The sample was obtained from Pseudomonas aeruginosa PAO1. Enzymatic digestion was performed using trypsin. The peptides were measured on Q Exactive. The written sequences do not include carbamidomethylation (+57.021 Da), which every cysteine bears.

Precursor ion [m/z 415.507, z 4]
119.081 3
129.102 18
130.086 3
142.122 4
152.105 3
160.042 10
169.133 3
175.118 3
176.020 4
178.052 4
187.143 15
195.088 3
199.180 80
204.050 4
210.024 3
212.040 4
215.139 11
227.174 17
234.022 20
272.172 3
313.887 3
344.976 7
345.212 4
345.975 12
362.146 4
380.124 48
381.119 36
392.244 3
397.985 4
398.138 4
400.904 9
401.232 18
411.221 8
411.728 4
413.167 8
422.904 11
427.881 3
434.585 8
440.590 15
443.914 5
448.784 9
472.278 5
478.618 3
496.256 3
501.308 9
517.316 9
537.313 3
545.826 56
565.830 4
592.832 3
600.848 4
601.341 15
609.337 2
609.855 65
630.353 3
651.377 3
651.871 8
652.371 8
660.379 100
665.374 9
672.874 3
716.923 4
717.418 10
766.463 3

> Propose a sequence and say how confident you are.
LLLTQGHLLERLPR, very high

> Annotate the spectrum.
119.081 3 ?
129.102 18 ?
130.086 3 ?
142.122 4 ?
152.105 3 ?
160.042 10 ?
169.133 3 ?
175.118 3 y1
176.020 4 ?
178.052 4 ?
187.143 15 int. LT-CO
195.088 3 int. GH
199.180 80 a2
204.050 4 ?
210.024 3 ?
212.040 4 ?
215.139 11 int. LT
227.174 17 b2
234.022 20 ?
272.172 3 y2
313.887 3 ?
344.976 7 ?
345.212 4 y8 3+
345.975 12 ?
362.146 4 ?
380.124 48 ?
381.119 36 ?
392.244 3 y6 2+
397.985 4 ?
398.138 4 ?
400.904 9 ?
401.232 18 ?
411.221 8 ?
411.728 4 ?
413.167 8 ?
422.904 11 ?
427.881 3 ?
434.585 8 ?
440.590 15 y11 3+
443.914 5 ?
448.784 9 y7 2+
472.278 5 ?
478.618 3 ?
496.256 3 ?
501.308 9 ?
517.316 9 y8 2+
537.313 3 y9-NH3 2+
545.826 56 y9 2+
565.830 4 ?
592.832 3 ?
600.848 4 y10-H2O 2+
601.341 15 y10-NH3 2+
609.337 2 ?
609.855 65 y10 2+
630.353 3 ?
651.377 3 y11-H2O 2+
651.871 8 y11-NH3 2+
652.371 8 y11-NH3 2+ isotope
660.379 100 y11 2+
665.374 9 ?
672.874 3 ?
716.923 4 y12 2+
717.418 10 ?
766.463 3 y6-NH3

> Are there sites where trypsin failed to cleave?
Missed cleavages: 1; C-terminal to R11.